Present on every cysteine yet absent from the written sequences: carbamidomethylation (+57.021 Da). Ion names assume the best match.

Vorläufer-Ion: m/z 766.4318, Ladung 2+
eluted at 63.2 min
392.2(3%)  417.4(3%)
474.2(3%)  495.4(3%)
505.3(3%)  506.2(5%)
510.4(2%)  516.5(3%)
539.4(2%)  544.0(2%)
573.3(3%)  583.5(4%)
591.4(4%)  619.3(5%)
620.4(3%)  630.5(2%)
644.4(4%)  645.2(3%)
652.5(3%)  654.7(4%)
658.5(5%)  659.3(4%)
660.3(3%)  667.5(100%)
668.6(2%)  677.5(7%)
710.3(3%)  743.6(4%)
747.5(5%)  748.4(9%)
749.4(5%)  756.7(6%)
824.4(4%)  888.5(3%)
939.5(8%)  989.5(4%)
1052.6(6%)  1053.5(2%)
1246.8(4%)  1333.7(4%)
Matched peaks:
mz,ion
474.2,y4
573.3,y5
710.3,y6
824.4,y7
939.5,y8
1052.6,y9
1333.7,y12
667.5,y12++
1053.5,y9 isotope
Proposed sequence: VVPALLDNHVEVAR (prob. 99%)
Formula: C68H114N20O20
Error: -1.8 ppm
Share of listed intensity explained: 53%
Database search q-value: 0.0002
Species: Myxococcus xanthus
Measured neutral mass: 1530.849 Da

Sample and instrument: Organism of origin: Myxococcus xanthus DK 1622. The sample: strain: DK1622; material: colony cells from interaction zone; medium: CTT agar (1.5%); pairing: wild type with wild type (non-boundary); genotype: wild type. Digestion: trypsin. How were the spectra acquired? On LTQ Orbitrap Velos, using CID. Fragment tolerance: 0.5 m/z.